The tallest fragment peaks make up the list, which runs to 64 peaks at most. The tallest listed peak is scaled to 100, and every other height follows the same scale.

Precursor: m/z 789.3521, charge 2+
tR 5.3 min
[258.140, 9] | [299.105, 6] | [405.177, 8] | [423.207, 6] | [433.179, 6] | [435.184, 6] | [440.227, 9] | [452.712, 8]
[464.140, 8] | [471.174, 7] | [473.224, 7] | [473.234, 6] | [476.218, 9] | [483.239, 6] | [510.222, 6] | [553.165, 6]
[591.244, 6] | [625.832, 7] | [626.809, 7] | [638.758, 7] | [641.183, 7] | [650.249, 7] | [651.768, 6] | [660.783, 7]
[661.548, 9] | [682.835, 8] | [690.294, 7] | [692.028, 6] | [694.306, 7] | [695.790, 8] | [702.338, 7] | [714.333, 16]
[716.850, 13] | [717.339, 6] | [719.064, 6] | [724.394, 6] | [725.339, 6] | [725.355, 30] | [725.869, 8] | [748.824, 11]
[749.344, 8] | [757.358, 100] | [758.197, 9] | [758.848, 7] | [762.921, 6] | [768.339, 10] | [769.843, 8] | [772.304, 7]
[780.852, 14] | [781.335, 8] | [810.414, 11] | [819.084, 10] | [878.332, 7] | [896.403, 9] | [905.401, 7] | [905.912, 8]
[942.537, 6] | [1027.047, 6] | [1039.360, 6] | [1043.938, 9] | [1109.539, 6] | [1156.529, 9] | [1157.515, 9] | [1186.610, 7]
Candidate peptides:
1. RM(ox)EELHSQEM(ox)QK	60%
Neutral mass: 1576.690 Da
Annotated peaks: y2-NH3 258.140, y3-NH3 405.177, b3 433.179, y6-CH4SO 702.338, parent-CH4SO^2 757.358, parent-NH3^2 780.852

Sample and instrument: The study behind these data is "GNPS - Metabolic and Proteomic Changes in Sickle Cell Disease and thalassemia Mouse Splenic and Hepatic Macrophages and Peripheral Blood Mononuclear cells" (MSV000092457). Sample: Mus musculus. Sample details: material: spleen macrophages; health: beta-thalassemia; genotype: Hbbth3/+ (heterozygous beta1/beta2 globin deletion). Protease used: trypsin. Spectra from timsTOF Pro 2.